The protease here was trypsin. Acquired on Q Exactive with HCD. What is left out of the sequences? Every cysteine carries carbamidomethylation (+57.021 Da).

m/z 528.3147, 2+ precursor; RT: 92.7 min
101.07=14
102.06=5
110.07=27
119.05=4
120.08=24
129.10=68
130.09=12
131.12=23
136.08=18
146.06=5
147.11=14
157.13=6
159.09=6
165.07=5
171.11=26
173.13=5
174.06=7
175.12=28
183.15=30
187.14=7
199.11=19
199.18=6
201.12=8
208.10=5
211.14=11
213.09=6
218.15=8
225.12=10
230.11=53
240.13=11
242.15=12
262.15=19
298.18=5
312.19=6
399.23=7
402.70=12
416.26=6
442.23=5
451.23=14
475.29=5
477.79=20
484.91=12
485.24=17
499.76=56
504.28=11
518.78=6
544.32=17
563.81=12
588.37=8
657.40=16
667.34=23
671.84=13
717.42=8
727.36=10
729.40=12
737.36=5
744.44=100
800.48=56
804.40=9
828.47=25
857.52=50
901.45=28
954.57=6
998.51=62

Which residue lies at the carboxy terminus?
The residue is arginine (R).

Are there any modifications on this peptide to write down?
No modifications to list.

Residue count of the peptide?
Number of residues: 9.

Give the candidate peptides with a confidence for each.
TPISLQQIR
How sure: 99%

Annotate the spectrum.
101.07 imm. Q | 171.11 a2 | 175.12 y1 | 199.11 b2 | 298.18 int(PIS) | 312.19 b3 | 399.23 b4 | 416.26 y3 | 477.79 y8^2 | 544.32 y4 | 657.40 y5 | 744.44 y6 | 857.52 y7 | 954.57 y8

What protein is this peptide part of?
Protein polybromo-1 (PBRM1, Q90941, Gallus gallus), residues 424 to 432; it is shared, with other genes numbering 1.